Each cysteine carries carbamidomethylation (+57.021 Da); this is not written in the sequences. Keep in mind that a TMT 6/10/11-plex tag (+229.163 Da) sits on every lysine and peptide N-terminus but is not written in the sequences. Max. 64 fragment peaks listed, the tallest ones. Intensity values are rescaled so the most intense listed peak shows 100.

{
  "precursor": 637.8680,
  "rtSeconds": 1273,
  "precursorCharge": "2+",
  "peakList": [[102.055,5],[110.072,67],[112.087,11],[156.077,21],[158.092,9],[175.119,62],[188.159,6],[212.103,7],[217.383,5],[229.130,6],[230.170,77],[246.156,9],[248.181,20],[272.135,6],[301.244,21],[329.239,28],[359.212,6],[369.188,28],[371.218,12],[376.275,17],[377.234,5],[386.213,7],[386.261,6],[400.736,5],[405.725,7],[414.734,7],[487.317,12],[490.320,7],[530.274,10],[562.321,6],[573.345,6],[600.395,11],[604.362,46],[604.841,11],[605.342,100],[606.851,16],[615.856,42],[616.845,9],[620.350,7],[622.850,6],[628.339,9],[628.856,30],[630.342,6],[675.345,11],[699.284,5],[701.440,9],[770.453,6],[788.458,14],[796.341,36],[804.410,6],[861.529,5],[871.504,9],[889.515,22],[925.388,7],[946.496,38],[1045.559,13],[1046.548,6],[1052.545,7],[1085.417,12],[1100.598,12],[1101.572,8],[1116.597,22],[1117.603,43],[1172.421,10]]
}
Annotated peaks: 175.119 = y1 +R; 386.213 = y3 +PN; 675.345 = y6 +TST; 946.496 = y9 +GTI; 329.239 = b1 +V; 386.261 = b2 +G; 487.317 = b3 +T; 600.395 = b4 +I; 701.440 = b5 +T; 788.458 = b6 +S; 889.515 = b7 +T; 1100.598 = b9 +PN; 158.092 = y1-NH3; 272.135 = y2-NH3; 369.188 = y3-NH3; 770.453 = b6-H2O; 871.504 = b7-H2O; 301.244 = a1; 861.529 = a7; 628.856 = precursor-H2O 2+; 112.087 = immonium R-NH3; 230.170 = whole tag
Leading candidate: VGTITSTPNR
P(correct): 99%
Formula: C51[13C]4H96N15[15N]O18
Cleavages seen: 8 of 9
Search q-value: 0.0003
Taxon: Rattus norvegicus
Measured neutral mass: 1273.721 Da
Stretches of unproven order: P8-N9

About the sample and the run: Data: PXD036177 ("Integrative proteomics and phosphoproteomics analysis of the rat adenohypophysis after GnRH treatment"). Source species: Rattus norvegicus. The study asks how gonadotropin-releasing hormone (GnRH) stimulation changes protein abundance and protein phosphorylation in the rat adenohypophysis, in relation to FSH synthesis and secretion. Male rats received a GnRH analog (gonadorelin) or served as negative controls, three pooled replicates per group. Samples were TMT-labelled, combined, fractionated by high-pH HPLC and analysed for the proteome and an IMAC-enriched phosphoproteome. Experimental condition: material: adenohypophysis; multiplexed conditions: negative control and GnRH (gonadorelin) treated. Peptides were generated by digestion with trypsin. The mass spectrometer used was Q Exactive HF, with HCD as the fragmentation method.